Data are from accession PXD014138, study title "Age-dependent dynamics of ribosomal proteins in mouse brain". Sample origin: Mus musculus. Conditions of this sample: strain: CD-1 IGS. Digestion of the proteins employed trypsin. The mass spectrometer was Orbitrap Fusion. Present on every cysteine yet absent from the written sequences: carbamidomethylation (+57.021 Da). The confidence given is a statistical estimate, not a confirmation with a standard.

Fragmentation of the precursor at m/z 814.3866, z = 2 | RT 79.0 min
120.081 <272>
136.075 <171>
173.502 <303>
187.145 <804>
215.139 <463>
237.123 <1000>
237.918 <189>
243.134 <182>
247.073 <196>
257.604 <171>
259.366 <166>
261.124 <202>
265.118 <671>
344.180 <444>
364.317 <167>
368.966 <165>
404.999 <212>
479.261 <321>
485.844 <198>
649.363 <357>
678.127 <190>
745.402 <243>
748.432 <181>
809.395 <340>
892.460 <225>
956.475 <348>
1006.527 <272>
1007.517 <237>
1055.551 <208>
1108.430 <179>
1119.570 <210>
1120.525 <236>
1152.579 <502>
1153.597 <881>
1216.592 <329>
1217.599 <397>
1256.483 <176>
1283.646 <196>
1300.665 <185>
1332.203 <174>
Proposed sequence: TYFPYFM(ox)AMLTAR
Estimated probability: 45%
Other possibilities: TYFPYFMAM(ox)LTAR, 45%
Protein: Thiol S-methyltransferase TMT1B (Tmt1b, Q9DD20) | Protein positions: 34-46 | Taxon: Mus musculus | Neutral mass: 1626.759 Da
Fragment matches for the first candidate: {"120.081": "immonium F", "136.075": "immonium Y", "237.123": "a2", "265.118": "b2", "745.402": "y7-CH4SO", "809.395": "y7", "956.475": "y8", "1216.592": "y10", "1217.599": "y10 13C"}